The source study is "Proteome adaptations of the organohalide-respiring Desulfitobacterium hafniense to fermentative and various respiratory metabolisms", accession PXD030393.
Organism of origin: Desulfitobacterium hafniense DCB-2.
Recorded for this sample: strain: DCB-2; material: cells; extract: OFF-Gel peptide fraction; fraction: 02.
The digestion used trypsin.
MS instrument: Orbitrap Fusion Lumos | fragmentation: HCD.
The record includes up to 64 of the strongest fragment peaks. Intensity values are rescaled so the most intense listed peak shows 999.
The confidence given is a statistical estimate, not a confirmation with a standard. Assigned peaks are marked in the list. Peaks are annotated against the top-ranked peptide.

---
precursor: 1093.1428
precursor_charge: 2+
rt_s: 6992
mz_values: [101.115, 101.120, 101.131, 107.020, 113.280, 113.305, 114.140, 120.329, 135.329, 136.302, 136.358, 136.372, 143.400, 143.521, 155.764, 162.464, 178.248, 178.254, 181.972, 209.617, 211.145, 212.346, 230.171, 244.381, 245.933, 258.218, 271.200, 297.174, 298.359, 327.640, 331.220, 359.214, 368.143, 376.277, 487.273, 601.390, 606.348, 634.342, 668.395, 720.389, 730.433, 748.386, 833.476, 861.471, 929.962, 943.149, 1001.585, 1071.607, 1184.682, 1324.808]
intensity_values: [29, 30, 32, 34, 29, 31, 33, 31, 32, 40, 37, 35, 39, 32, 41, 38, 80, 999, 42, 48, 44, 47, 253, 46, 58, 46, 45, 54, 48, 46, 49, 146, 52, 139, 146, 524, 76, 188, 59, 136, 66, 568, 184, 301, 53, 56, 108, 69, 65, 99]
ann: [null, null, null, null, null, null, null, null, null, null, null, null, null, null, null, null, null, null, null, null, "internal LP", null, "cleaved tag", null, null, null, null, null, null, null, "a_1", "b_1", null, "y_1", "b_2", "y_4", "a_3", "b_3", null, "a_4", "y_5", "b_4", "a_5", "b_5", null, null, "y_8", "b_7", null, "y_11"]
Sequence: [+229.1629]-EQFNLPLIGTIEPGAK[+229.1629]
Confidence: near certain, 99%
Runners-up: n/a
Monoisotopic mass: 2184.2560 Da; Bond coverage: 10 of 15; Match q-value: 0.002; Protein match: Glutamate racemase (murI, B8FVK7); Taxon: Desulfitobacterium hafniense; Residues the ladder does not order: P6-L7, G9-I11, P13-A15